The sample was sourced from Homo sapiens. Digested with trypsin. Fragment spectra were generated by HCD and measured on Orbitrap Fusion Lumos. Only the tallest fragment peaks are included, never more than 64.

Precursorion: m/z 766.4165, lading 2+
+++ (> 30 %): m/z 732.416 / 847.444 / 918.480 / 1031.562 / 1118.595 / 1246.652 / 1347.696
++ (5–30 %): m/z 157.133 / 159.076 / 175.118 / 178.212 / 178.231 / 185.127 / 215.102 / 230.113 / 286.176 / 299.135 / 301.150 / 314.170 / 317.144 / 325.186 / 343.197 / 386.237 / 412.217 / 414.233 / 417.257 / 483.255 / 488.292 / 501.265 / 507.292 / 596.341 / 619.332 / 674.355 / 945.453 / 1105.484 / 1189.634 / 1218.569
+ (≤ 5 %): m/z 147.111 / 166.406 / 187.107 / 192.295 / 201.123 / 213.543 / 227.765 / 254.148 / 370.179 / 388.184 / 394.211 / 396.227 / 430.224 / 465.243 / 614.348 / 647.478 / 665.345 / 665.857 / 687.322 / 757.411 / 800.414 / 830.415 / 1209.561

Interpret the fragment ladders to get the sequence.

Precursor m/z = 766.4165, charge = 2+, neutral mass = 1530.818 Da.

With water plus a proton (19.018) as the starting point, the y ladder from the C-terminus reads:
y1 175.118: +156.100 = R
y ion 417.257: +242.139 = tentatively E + L/I, or K + N, order unknown
y ion 488.292: +71.035 = A
y ion 619.332: +131.040 = M
y ion 732.416: +113.084 = L/I
y ion 847.444: +115.028 = D
y ion 918.480: +71.036 = A
y ion 1031.562: +113.082 = L/I
y ion 1118.595: +87.033 = S
y ion 1189.634: +71.039 = A
y ion 1246.652: +57.018 = G
y ion 1347.696: +101.044 = T
Step from the last y ion to MH+: 184.13 = tentatively A + L/I, order unknown

b ladder as read from the N-terminus, with a proton (1.007) as the base:
b2 185.127: +184.120 = tentatively A + L/I, order unknown
b3 286.176: +101.049 = T
b4 343.197: +57.021 = G
b5 414.233: +71.036 = A
b6 501.265: +87.032 = S
b7 614.348: +113.083 = L/I
b ion 800.414: +186.066 = tentatively W, or A + D, or E + G, order unknown

So far the sequence reads [184.120]TGASLADLMA[242.139]R, with masses in place of the unread parts. L = Leu or Ile.

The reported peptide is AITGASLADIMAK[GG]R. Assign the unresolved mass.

- AI: calculated 184.121, observed 184.120
- K[GG]: calculated 242.138, observed 242.139
The whole peptide comes to 1530.819 Da, against 1530.818 measured.

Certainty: 99%
Fragment ions: 157.13 is a_2; 159.08 is int. TG; 175.12 is y_1; 185.13 is b_2; 201.12 is int. SL; 230.11 is int. TGA; 286.18 is b_3; 317.14 is int. TGAS; 325.19 is b_4-H2O; 343.20 is b_4; 386.24 is a_5; 396.23 is b_5-H2O; 414.23 is b_5; 417.26 is y_2; 483.26 is b_6-H2O; 488.29 is y_3; 501.27 is b_6; 596.34 is b_7-H2O; 614.35 is b_7; 619.33 is y_4; 665.35 is y_12-H2O 2+; 674.36 is y_12 2+; 732.42 is y_5; 757.41 is p-H2O 2+; 800.41 is b_9; 830.42 is y_6-NH3; 847.44 is y_6; 918.48 is y_7; 1031.56 is y_8; 1118.60 is y_9; 1189.63 is y_10; 1246.65 is y_11; 1347.70 is y_12